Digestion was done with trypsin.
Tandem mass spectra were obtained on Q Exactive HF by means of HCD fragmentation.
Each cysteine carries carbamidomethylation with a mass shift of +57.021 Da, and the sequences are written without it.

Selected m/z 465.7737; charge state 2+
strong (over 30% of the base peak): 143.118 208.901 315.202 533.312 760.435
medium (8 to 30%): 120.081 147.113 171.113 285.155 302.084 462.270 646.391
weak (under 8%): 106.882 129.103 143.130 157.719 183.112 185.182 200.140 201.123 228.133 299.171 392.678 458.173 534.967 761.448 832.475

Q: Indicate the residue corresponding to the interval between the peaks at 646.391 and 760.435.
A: Gap 114.044: asparagine (N), residue mass 114.043.

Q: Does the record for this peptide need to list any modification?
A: No, nothing to report.

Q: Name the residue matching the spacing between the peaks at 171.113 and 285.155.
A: It works out to 114.042, which fits asparagine (N) (residue mass 114.043).

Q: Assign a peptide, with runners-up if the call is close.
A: GINLAFPAK
How sure: near certain

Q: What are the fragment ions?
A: 120.08 [imm. F], 129.10 [y1-H2O], 143.12 [a2], 147.11 [y1], 171.11 [b2], 200.14 [y2-H2O], 201.12 [y2-NH3], 228.13 [internal IN], 285.16 [b3], 299.17 [internal NLA], 315.20 [y3], 462.27 [y4], 533.31 [y5], 646.39 [y6], 760.44 [y7]

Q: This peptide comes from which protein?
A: Phosphate ABC transporter ATP-binding protein (BSQ49_08560, A0A3S6QQD5, Liquorilactobacillus hordei), residues 22 to 30.

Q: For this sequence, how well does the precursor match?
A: Since the calculated m/z is 465.7740, the error works out to -0.6 ppm.

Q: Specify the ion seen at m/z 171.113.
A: Ion b2 is the peak at m/z 171.113: the first 2 residues (GI), charge 1+.